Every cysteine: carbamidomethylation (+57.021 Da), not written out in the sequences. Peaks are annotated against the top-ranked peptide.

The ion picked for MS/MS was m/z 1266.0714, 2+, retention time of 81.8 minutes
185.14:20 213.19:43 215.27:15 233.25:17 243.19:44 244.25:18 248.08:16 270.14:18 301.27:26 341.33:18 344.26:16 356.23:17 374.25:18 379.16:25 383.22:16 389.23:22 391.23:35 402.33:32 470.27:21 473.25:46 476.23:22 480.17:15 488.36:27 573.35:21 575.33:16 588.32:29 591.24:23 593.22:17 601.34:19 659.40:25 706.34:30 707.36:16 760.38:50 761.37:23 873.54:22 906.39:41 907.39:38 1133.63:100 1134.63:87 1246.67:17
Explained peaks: 476.23 y4+, 706.34 y6+, 906.39 y8+, 213.19 b2+, 344.26 b3+, 185.14 a2+, 573.35 b5-H2O+ or y5-H2O+, 591.24 y5+ or b5+, 707.36 y6+ M+1
Plausible peptides:
1. LVMSCMTPATDGTFISIDDEEAK (0.90)
Modified residues: only the fixed ones | Monoisotopic mass: 2530.1277 Da | Mass error: +0.2 ppm | Intensity explained: 21% | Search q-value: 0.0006 | Observed mass: 2530.128 Da | Stretches of unproven order: L1-V2, S4-I15, S16-I17, E20-K23

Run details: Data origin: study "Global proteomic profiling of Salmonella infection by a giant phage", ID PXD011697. Experimental condition: organism: Salmonella enterica serovar Typhimurium; material: cells; medium: M9CA medium with glucose. Protein digestion was performed with trypsin. The mass spectrometer used for acquisition was Orbitrap Fusion Lumos. Expect fragment mass errors of up to 0.5 m/z.